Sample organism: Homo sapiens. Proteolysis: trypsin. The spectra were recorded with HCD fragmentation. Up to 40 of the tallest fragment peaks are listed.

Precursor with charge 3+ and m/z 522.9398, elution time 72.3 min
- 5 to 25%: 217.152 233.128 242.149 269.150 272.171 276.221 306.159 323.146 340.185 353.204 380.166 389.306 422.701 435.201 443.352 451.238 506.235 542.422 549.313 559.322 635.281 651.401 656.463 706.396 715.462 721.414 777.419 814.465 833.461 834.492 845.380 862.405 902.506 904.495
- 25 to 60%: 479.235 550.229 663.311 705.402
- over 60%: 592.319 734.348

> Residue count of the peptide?
Length: 14 residues.

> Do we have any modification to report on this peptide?
Yes. Modification(s): carbamylation on the N-terminus.

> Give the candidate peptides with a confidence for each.
1) (carb)-AAHGVLLQALDEMR, 0.99

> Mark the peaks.
242.15 is internal LQ | 306.16 is y2+ | 323.15 is b3+ | 353.20 is b7++ | 380.17 is b4+ | 422.70 is y7-H2O++ | 435.20 is y3+ | 451.24 is a5+ | 479.24 is b5+ | 550.23 is y4+ | 592.32 is b6+ | 663.31 is y5+ | 705.40 is b7+ | 734.35 is y6+ | 833.46 is b8+ | 845.38 is y7-NH3+ | 862.41 is y7+ | 904.50 is b9+

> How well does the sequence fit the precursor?
Error -0.5 ppm vs. calculated m/z 522.9401.

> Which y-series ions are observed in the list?
y2, y3, y4, y5, y6 and y7.